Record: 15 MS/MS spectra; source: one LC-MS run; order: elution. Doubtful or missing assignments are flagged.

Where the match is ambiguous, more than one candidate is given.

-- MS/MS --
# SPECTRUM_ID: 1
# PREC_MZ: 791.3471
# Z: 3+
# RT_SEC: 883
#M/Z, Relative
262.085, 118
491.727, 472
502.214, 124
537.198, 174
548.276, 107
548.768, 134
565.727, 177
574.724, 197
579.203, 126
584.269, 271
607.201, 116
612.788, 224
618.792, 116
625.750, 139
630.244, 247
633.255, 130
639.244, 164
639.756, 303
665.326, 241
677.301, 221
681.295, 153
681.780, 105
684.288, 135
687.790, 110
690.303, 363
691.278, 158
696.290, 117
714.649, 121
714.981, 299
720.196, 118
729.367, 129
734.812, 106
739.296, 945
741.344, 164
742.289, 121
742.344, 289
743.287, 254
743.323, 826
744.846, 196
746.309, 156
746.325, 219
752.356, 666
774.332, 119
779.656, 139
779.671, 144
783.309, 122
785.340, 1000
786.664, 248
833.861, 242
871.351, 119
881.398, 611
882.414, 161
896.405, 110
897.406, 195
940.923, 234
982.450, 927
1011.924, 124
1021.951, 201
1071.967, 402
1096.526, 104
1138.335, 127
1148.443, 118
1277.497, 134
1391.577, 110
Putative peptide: ETTC(+57.02)SKES(-18.01)NEELTESC(+57.02)ETKK
Probability correct: 0.30
Runners-up: n/a
What each peak is: 262.085 [TC(+57.02) internal], 491.727 [y8²⁺], 548.276 [y9²⁺], 565.727 [b10-H2O²⁺], 574.724 [b10²⁺], 579.203 [b5], 612.788 [y10²⁺], 630.244 [b11-H2O²⁺], 639.244 [b11²⁺], 665.326 [y5], 677.301 [y11²⁺], 714.649 [y18³⁺], 714.981 [y18³⁺ isotope], 746.309 [b13²⁺], 752.356 [y6], 785.340 [precursor-H2O³⁺], 881.398 [y7], 897.406 [y15²⁺], 940.923 [y16²⁺], 982.450 [y8], 1011.924 [y17-H2O²⁺], 1148.443 [b10], 1277.497 [b11]

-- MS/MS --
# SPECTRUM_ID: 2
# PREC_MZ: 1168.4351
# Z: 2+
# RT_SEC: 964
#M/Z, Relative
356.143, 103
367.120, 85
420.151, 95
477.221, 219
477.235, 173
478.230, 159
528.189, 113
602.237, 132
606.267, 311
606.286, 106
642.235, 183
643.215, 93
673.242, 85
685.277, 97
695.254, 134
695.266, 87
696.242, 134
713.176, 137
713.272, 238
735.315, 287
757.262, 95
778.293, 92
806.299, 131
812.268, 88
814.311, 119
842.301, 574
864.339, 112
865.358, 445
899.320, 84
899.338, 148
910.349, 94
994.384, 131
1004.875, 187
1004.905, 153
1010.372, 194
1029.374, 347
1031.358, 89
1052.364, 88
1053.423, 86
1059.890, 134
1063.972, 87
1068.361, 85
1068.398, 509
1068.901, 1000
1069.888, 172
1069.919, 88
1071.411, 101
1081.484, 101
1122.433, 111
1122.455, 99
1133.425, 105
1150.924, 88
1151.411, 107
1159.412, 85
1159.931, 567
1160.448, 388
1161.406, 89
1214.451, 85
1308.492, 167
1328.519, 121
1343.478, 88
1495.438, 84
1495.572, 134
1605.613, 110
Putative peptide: AEQGSEE(-18.01)EGEGEEEEEEGGESK
Probability correct: 0.55
Runners-up: AEQGS(-18.01)EEEGEGEEEEEEGGESK, probability 0.25
What each peak is for the first candidate: 477.235 [y5], 602.237 [b6], 606.267 [y6], 685.277 [a7], 695.266 [b7-H2O], 696.242 [b7-NH3], 713.272 [b7], 735.315 [y7], 814.311 [a8], 842.301 [b8], 864.339 [y8], 899.338 [b9], 1010.372 [b10-H2O], 1059.890 [y20-NH3²⁺], 1068.361 [b11-NH3], 1068.398 [y20²⁺], 1068.901 [y20²⁺ isotope], 1122.433 [y10], 1159.412 [precursor-H2O²⁺], 1159.931 [precursor-NH3²⁺], 1214.451 [b12], 1308.492 [y12], 1343.478 [b13], 1605.613 [y15-H2O]

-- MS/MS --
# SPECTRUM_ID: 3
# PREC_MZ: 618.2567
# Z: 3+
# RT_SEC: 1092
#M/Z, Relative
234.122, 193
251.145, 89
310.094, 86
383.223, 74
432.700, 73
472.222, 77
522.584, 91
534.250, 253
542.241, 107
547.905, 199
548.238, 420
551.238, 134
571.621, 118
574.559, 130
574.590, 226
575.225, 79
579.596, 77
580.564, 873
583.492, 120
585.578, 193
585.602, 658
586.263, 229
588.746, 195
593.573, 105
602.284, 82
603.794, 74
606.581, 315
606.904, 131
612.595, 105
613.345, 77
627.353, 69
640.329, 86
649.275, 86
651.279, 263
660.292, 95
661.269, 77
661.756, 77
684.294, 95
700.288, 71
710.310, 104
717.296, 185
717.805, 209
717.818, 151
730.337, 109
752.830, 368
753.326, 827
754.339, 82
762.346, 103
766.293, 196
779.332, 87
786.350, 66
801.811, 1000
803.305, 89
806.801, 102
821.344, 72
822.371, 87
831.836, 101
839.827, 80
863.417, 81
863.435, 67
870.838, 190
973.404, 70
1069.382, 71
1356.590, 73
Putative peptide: LHADDSRIS(+79.97)EDETER
Probability correct: 0.65
Runners-up: LHADDS(+79.97)RISEDETER, probability 0.35
Source protein: Apoptotic chromatin condensation inducer in the nucleus (ACIN1, Q9UKV3)
What each peak is for the first candidate: 251.145 [b2], 534.250 [y4], 580.564 [y14³⁺], 585.602 [precursor-H3PO4³⁺], 602.284 [y10-H3PO4²⁺], 649.275 [y5], 717.296 [y12-H3PO4²⁺], 752.830 [y13-H3PO4²⁺], 766.293 [y12²⁺], 801.811 [y13²⁺], 821.344 [y14-H3PO4²⁺], 839.827 [b14²⁺]

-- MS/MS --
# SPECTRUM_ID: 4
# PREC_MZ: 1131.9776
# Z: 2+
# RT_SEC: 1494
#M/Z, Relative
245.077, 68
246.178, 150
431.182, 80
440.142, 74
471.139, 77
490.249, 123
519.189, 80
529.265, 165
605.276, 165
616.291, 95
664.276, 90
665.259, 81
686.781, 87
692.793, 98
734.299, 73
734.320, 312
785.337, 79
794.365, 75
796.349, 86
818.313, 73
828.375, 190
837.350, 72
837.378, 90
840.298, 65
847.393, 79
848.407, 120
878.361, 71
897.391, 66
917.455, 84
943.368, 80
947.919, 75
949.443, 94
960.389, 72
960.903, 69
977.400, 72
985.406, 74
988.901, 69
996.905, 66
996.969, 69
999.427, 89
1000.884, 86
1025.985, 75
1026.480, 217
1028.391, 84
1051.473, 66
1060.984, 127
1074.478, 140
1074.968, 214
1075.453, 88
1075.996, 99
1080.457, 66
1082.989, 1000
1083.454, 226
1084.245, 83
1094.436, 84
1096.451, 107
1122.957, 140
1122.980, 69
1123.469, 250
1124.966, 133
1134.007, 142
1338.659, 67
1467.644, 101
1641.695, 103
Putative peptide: DGVKESTES(+79.97)SNTTIEDEDVK
Probability correct: 0.30
Runners-up: DGVKESTESS(+79.97)NTTIEDEDVK, probability 0.25; DGVKEST(+79.97)ESSNTTIEDEDVK, probability 0.15; DGVKESTESSNT(+79.97)TIEDEDVK, probability 0.10
What each peak is for the first candidate: 245.077 [ED internal], 246.178 [y2], 490.249 [y4], 529.265 [b5], 605.276 [y5], 616.291 [b6], 734.320 [y6], 828.375 [b8-H2O], 847.393 [y7], 878.361 [b16-H2O²⁺], 943.368 [b17-NH3²⁺], 960.389 [b18-H3PO4²⁺], 996.969 [y18-H3PO4²⁺], 1000.884 [b18-NH3²⁺], 1074.478 [y19²⁺], 1082.989 [precursor-H3PO4²⁺], 1122.980 [precursor-H2O²⁺], 1123.469 [precursor-NH3²⁺]

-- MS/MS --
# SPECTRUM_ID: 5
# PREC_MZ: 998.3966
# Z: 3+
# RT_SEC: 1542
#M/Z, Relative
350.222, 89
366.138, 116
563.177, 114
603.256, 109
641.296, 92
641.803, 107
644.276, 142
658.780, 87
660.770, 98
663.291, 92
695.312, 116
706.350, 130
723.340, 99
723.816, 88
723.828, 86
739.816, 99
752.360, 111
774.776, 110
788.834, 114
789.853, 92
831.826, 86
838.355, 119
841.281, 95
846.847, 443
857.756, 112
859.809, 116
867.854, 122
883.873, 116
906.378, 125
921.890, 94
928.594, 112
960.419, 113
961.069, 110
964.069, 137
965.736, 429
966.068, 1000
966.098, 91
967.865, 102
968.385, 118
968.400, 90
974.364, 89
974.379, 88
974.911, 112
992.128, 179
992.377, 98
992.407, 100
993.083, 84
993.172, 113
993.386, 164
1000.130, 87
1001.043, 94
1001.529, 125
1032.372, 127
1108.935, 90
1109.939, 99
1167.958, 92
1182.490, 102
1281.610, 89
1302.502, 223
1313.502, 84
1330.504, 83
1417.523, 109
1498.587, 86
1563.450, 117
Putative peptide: KREEEEEEEGSIMNGS(+79.97)TAEDEEQTR with an M+1 precursor
Probability correct: 0.25
Runners-up: KREEEEEEEGSIMNGST(+79.97)AEDEEQTR with an M+1 precursor, probability 0.20; KREEEEEEEGSIMN(+0.98)GSTAEDEEQT(+79.97)R, probability 0.05
What each peak is for the first candidate: 788.834 [b13²⁺], 906.378 [y7], 992.407 [precursor-NH3³⁺], 1302.502 [y11]

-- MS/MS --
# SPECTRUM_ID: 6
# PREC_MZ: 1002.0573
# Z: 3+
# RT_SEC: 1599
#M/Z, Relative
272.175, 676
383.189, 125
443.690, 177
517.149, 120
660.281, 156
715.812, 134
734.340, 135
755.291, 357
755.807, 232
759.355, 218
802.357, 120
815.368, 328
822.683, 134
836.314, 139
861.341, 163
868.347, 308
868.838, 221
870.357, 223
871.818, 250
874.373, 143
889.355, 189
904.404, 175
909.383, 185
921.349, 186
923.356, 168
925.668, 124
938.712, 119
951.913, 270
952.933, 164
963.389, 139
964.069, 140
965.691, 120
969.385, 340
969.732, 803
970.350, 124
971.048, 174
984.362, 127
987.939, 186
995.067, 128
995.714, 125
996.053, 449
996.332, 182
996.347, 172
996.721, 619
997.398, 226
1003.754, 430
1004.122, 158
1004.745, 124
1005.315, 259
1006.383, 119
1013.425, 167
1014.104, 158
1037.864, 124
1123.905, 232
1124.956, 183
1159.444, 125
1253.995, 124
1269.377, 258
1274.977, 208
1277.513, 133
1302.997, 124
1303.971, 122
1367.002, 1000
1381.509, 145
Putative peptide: none found

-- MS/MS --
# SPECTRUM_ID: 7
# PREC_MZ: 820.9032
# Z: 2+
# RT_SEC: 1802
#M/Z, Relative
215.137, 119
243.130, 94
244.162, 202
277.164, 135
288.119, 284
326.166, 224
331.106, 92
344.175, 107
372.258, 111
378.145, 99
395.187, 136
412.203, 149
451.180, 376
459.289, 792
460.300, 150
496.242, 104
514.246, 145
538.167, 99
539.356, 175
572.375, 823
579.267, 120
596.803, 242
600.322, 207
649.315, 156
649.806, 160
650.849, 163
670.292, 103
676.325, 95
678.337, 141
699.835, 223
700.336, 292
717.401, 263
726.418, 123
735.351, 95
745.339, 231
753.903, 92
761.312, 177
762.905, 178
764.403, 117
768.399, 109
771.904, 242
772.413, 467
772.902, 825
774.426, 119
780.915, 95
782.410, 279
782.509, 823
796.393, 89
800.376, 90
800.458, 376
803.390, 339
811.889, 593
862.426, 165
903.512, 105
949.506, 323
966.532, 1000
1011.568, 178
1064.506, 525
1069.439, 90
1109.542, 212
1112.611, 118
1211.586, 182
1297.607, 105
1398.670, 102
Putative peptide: ELTSTC(+57.02)S(+79.97)PIISKPK
Probability correct: 0.99
Runners-up: n/a
Modified residues: carbamidomethylation on C6 and phosphorylation on S7
Precursor mass error: +1.6 ppm
Source protein: Heat shock 70 kDa protein 4 (HSPA4, P34932)
Order taken from the database: E1-L2, S4-T5, P8-I9, P13-K14
What each peak is: 215.137 [a2], 243.130 [b2], 244.162 [y2], 326.166 [b3-H2O], 344.175 [b3], 372.258 [y3], 459.289 [y4], 514.246 [b5-H2O], 538.167 [C(+57.02)S(+79.97)PI internal], 572.375 [y5], 596.803 [y10-H2O²⁺], 600.322 [y11-H3PO4²⁺], 649.315 [y11²⁺], 650.849 [y12-H3PO4²⁺], 699.835 [y12²⁺], 700.336 [y12²⁺ isotope], 761.312 [b7-H3PO4], 771.904 [precursor-H3PO4²⁺], 782.509 [y7], 811.889 [precursor-H2O²⁺], 949.506 [y8], 1011.568 [y9-H3PO4], 1069.439 [b9], 1109.542 [y9], 1112.611 [y10-H3PO4], 1297.607 [y11], 1398.670 [y12]

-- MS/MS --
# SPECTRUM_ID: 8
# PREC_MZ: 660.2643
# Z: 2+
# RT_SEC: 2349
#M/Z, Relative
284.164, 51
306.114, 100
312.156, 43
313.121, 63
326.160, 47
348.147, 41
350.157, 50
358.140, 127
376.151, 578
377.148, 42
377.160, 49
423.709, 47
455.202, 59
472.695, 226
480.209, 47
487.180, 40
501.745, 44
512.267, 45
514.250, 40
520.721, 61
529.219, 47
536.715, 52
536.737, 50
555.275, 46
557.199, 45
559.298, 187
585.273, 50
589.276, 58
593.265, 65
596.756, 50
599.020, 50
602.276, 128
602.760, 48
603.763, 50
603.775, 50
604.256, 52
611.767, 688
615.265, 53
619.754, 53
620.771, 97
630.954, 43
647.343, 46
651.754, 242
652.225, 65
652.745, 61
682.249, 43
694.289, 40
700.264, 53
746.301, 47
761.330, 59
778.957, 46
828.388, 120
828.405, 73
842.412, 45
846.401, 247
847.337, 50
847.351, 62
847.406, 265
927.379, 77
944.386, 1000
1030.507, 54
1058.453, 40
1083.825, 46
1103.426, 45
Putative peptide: M(+15.99)DLPFSSS(+79.97)PSR
Probability correct: 0.25
Runners-up: M(+15.99)DLPFSSSPS(+79.97)R, probability 0.05
What each peak is for the first candidate: 312.156 [b3-CH4SO], 358.140 [b3-H2O], 376.151 [b3], 423.709 [y8-H3PO4²⁺], 455.202 [b4-H2O], 472.695 [y8²⁺], 520.721 [y9-NH3²⁺], 651.754 [precursor-NH3²⁺], 682.249 [y6-H2O], 700.264 [y6], 846.401 [y8-H3PO4], 847.337 [y7], 847.406 [y8-H3PO4 isotope], 944.386 [y8]

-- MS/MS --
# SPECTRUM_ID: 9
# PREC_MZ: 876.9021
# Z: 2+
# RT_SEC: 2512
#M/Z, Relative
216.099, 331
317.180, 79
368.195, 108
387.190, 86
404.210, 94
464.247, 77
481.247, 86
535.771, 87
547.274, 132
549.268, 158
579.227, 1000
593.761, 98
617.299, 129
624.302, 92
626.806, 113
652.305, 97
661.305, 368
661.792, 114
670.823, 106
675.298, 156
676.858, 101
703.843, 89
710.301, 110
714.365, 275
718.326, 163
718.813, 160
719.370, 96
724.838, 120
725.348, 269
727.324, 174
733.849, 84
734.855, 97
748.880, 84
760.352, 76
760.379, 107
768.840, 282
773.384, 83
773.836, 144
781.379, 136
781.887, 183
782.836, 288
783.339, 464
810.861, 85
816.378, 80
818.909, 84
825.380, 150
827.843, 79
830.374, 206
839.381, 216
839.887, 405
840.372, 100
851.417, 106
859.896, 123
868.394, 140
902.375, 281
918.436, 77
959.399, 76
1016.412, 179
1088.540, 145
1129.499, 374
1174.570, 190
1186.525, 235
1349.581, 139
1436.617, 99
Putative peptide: GTS(+79.97)PRPPEGGLGYSQLG
Probability correct: 0.95
Runners-up: n/a
Modified residues: phosphorylation on S3
Precursor mass error: +1.0 ppm
Termini: one end was not made by the enzyme
Order taken from the database: G1-S3, P4-R5, P6-E8
What each peak is: 216.099 [SQ internal], 317.180 [y3], 387.190 [y4-NH3], 404.210 [y4], 481.247 [b5-H3PO4], 549.268 [y5-H2O], 579.227 [b5], 593.761 [b12²⁺], 624.302 [y6], 675.298 [b13²⁺], 710.301 [b14-NH3²⁺], 714.365 [y14²⁺], 718.813 [b14²⁺], 719.370 [y7-H2O], 733.849 [b15-H3PO4²⁺], 748.880 [y15-H3PO4²⁺], 773.836 [b15-H2O²⁺], 782.836 [b15²⁺], 783.339 [b15²⁺ isotope], 830.374 [b16-H2O²⁺], 839.381 [b16²⁺], 839.887 [y16-NH3²⁺], 851.417 [y9], 868.394 [precursor-NH3²⁺], 902.375 [b8], 918.436 [b10-H3PO4], 959.399 [b9], 1016.412 [b10], 1088.540 [b12-H3PO4], 1129.499 [b11], 1174.570 [y12], 1186.525 [b12], 1349.581 [b13], 1436.617 [b14]

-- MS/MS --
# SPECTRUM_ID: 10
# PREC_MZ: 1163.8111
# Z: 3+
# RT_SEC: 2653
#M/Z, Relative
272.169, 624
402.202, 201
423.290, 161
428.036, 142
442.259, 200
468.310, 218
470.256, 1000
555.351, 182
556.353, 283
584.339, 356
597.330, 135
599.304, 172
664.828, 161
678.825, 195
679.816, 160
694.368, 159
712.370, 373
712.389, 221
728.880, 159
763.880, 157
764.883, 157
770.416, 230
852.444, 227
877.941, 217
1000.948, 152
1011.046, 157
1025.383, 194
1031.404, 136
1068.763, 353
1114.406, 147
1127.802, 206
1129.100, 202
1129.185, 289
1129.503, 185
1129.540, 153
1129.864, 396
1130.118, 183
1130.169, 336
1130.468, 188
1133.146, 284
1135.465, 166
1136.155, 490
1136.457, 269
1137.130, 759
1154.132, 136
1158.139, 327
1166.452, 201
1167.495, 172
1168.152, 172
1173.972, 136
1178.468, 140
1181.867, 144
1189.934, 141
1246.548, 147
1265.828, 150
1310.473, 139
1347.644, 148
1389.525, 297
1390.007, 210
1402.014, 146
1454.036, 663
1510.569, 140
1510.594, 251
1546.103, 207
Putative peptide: N(+0.98)GILAIEGTGSDVDDDM(+15.99)SGDEKQDNES(+79.97)NVDPR
Probability correct: 0.60
Runners-up: n/a
What each peak is: 272.169 [y2], 470.256 [b5], 694.368 [b7-H2O], 712.389 [b7], 852.444 [b9-H2O], 1068.763 [y29³⁺], 1129.540 [b12], 1158.139 [precursor-NH3³⁺], 1310.473 [y23²⁺], 1389.525 [y25²⁺], 1454.036 [y26²⁺], 1510.594 [y12], 1546.103 [y28²⁺]

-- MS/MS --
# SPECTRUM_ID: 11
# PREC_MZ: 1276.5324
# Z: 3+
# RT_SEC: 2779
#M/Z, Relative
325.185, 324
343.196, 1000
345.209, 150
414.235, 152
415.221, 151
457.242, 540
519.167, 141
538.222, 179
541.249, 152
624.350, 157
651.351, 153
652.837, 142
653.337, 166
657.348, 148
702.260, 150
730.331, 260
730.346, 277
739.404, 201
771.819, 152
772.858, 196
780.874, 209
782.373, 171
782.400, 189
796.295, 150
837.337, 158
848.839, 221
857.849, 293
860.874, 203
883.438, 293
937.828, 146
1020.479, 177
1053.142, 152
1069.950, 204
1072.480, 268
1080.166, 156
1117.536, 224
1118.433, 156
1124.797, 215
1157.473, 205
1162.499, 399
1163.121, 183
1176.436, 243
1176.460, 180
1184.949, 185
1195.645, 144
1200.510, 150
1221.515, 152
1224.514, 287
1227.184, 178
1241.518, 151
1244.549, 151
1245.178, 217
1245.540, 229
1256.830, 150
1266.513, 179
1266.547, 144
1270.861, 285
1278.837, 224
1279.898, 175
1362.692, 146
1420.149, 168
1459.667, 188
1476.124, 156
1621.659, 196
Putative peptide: IYHPSC(+57.02)YEDYQNTSSFDC(+57.02)TPS(+79.97)PSKTPVENPLN
Probability correct: 0.55
Runners-up: IYHPSC(+57.02)YEDYQNTSSFDC(+57.02)T(+79.97)PSPSKTPVENPLN, probability 0.05; IYHPSC(+57.02)YEDYQNTSSFDC(+57.02)TPSPS(+79.97)KTPVENPLN, probability 0.05; IYHPS(+79.97)C(+57.02)YEDYQNTSSFDC(+57.02)TPSPSKTPVENPLN, probability 0.05
What each peak is for the first candidate: 325.185 [y3-H2O], 343.196 [y3], 414.235 [PSKT internal], 457.242 [y4], 730.346 [y13²⁺], 780.874 [y14²⁺], 782.400 [y7], 860.874 [y15²⁺], 883.438 [y8], 1069.950 [y19-H2O²⁺], 1176.436 [b19-NH3²⁺], 1184.949 [b19²⁺], 1195.645 [y11], 1241.518 [y22-H2O²⁺], 1270.861 [precursor-NH3³⁺], 1459.667 [y13], 1621.659 [b27²⁺]

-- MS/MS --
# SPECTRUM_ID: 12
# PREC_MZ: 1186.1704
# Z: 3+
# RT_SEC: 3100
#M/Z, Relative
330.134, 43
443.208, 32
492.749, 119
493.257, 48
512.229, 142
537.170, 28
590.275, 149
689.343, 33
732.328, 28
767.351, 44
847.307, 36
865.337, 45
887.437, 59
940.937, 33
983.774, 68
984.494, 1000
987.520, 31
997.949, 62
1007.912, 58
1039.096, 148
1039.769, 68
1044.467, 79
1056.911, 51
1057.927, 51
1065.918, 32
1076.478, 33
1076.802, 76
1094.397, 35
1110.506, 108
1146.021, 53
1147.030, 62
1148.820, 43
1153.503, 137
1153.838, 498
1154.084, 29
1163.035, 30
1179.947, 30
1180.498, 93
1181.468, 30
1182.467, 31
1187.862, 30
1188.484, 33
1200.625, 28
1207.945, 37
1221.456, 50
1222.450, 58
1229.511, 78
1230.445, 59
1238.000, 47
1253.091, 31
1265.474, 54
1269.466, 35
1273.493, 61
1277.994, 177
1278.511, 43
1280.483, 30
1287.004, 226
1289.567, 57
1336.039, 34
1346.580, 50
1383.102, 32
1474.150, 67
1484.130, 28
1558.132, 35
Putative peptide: no reliable match

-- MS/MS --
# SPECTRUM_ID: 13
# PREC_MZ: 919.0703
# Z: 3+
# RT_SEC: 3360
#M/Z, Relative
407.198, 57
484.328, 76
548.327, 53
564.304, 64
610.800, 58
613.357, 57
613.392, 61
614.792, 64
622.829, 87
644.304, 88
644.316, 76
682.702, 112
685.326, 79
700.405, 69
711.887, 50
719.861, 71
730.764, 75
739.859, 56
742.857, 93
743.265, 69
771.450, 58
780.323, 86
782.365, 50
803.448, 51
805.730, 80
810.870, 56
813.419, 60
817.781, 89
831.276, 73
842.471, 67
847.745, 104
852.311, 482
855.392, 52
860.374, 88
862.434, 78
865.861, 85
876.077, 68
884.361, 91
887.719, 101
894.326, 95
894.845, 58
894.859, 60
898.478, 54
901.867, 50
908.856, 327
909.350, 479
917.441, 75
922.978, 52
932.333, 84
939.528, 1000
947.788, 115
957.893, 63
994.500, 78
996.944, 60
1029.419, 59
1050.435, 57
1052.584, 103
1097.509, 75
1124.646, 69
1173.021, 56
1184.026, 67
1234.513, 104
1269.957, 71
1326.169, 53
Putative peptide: RRGS(+79.97)S(+79.97)GS(+79.97)VDETLFALPAASEPVIR
Probability correct: 0.25
Runners-up: RRGS(+79.97)S(+79.97)GSVDET(+79.97)LFALPAASEPVIR, probability 0.20; RRGS(+79.97)SGS(+79.97)VDET(+79.97)LFALPAASEPVIR, probability 0.20; RRGSS(+79.97)GS(+79.97)VDET(+79.97)LFALPAASEPVIR, probability 0.15
What each peak is for the first candidate: 484.328 [y4], 613.357 [y5], 700.405 [y6], 743.265 [b12²⁺], 771.450 [y7], 842.471 [y8], 852.311 [b14²⁺], 908.856 [b15²⁺], 909.350 [b15²⁺ isotope], 939.528 [y9], 1173.021 [y22-H3PO4²⁺], 1234.513 [b22²⁺]

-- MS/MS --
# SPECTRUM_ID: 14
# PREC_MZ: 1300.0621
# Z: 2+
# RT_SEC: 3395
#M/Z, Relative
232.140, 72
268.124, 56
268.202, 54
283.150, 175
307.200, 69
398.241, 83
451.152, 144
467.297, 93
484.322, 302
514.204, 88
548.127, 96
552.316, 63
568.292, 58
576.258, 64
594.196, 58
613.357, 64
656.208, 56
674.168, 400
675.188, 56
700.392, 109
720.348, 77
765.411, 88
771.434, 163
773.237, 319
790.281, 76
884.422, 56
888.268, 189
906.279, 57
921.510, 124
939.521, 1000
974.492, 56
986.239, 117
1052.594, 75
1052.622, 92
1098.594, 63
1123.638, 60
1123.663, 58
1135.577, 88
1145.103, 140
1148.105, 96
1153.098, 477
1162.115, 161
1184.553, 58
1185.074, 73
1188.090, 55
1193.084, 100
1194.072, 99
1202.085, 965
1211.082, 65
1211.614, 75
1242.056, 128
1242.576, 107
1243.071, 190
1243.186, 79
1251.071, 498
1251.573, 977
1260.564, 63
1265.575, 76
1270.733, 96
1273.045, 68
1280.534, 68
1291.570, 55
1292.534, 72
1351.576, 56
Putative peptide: RGS(+79.97)S(+79.97)GS(+79.97)VDETLFALPAASEPVIR
Probability correct: 0.98
Runners-up: n/a
Modified residues: phosphorylation on S3, phosphorylation on S4 and phosphorylation on S6
Precursor mass error: -2.8 ppm
Source protein: Reticulon-4 (RTN4, Q9NQC3)
Order taken from the database: R1-S4, G5-D8, E9-L11, P15-A16, P20-R23
What each peak is: 283.150 [b3-H3PO4], 467.297 [y4-NH3], 484.322 [y4], 548.127 [b4], 613.357 [y5], 656.208 [b11-H2O²⁺], 674.168 [b6-H3PO4], 700.392 [y6], 771.434 [y7], 773.237 [b7-H3PO4], 888.268 [b8-H3PO4], 921.510 [y9-H2O], 939.521 [y9], 986.239 [b8], 1052.622 [y10], 1123.638 [y11], 1251.071 [precursor-H3PO4²⁺], 1251.573 [precursor-H3PO4²⁺ isotope], 1270.733 [y12], 1291.570 [precursor-NH3²⁺]

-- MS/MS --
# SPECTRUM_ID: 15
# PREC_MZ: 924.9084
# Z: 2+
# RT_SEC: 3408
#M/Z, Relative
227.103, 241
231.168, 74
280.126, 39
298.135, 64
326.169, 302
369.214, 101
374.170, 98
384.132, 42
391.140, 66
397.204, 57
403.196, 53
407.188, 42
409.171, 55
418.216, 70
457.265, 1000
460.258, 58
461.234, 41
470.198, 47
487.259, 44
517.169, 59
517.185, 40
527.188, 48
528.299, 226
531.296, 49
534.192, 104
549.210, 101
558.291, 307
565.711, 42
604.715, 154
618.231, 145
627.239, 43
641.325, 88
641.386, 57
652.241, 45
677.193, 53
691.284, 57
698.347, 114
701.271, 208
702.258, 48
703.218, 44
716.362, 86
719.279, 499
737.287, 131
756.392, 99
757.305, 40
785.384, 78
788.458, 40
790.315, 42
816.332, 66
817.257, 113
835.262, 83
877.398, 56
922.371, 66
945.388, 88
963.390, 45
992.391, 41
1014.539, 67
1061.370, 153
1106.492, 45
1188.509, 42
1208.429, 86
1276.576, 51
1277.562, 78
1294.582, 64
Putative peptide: TS(+79.97)TFC(+57.02)GTPEFLAPEVL
Probability correct: 0.50
Runners-up: T(+79.97)STFC(+57.02)GTPEFLAPEVL, probability 0.25; TST(+79.97)FC(+57.02)GTPEFLAPEVL, probability 0.25
What each peak is for the first candidate: 231.168 [y2], 326.169 [PEV internal], 374.170 [PEF internal], 397.204 [APEV internal], 457.265 [y4], 517.169 [b4], 528.299 [y5], 558.291 [PEFLA internal], 641.386 [y6], 677.193 [b5], 737.287 [b7-H3PO4], 788.458 [y7], 817.257 [b7-H2O], 835.262 [b7], 963.390 [b9-H3PO4], 1014.539 [y9], 1061.370 [b9], 1208.429 [b10], 1294.582 [b12-H3PO4]

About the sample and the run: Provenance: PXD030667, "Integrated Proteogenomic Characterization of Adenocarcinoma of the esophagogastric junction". In terms of species, the sample is from Homo sapiens. Proteogenomic study of adenocarcinoma of the esophagogastric junction (AEG), profiling the proteome and phosphoproteome of tumor tissues and paired normal adjacent tissues from 103 untreated patients. Tumor versus normal differences and proteomic subtypes of tumors were examined. Tissue ground in liquid nitrogen, Triton X-100 lysis, TCA precipitation, trypsin digestion; IMAC phosphopeptide enrichment for phosphoproteome; nanoElute nanoLC on 25 cm C18 column, timsTOF Pro in PASEF mode. Digestion of the proteins employed trypsin.